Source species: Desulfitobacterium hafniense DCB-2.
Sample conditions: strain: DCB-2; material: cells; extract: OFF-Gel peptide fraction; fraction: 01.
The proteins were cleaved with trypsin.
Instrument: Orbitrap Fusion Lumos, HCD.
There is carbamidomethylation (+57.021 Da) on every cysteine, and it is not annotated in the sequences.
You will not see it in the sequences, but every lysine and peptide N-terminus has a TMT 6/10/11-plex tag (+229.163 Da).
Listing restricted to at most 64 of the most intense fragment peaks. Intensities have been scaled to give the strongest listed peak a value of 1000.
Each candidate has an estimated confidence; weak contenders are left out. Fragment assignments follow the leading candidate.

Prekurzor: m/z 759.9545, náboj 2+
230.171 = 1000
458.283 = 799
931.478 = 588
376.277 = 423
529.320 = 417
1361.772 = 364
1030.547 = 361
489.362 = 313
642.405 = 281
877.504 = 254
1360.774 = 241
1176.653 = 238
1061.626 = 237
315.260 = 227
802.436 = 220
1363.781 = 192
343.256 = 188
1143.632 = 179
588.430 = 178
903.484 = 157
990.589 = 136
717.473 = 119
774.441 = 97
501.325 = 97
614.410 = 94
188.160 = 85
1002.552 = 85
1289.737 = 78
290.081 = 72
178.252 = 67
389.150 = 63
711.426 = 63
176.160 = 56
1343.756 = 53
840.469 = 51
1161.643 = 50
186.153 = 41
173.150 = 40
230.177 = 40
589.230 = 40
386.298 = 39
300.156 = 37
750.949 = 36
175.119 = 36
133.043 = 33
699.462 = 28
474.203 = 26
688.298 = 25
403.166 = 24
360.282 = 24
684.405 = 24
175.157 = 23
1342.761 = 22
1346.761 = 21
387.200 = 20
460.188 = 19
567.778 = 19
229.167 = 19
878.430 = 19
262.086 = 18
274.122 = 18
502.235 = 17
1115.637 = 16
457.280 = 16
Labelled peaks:
ion	m/z
y1 +K	376.277
y2 +L	489.362
y3 +V	588.430
y4 +E	717.473
y5 +C	877.504
y6 +L	990.589
y7 +A	1061.626
y8 +D	1176.653
b1 +I	343.256
b2 +D	458.283
b3 +A	529.320
b4 +L	642.405
b5 +C	802.436
b6 +E	931.478
b7 +V	1030.547
b8 +L	1143.632
y4-H2O	699.462
a1	315.260
a3	501.325
a4	614.410
a5	774.441
a6	903.484
a7	1002.552
a8	1115.637
precursor-H2O^2	750.949
int CE-CO	262.086
int LC	274.122
int CE	290.081
int DAL	300.156
int CEV	389.150
int LCE	403.166
int DALC	460.188
int ALCE	474.203
int LCEV	502.235
imm C(cam)	133.043
whole tag	230.171
Assignment: IDALCEVLK
Certainty: 0.99
Theoretical neutral mass: 1517.8893 Da | Error: +3.4 ppm | Explained intensity: 80% | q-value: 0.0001 | Organism: Desulfitobacterium hafniense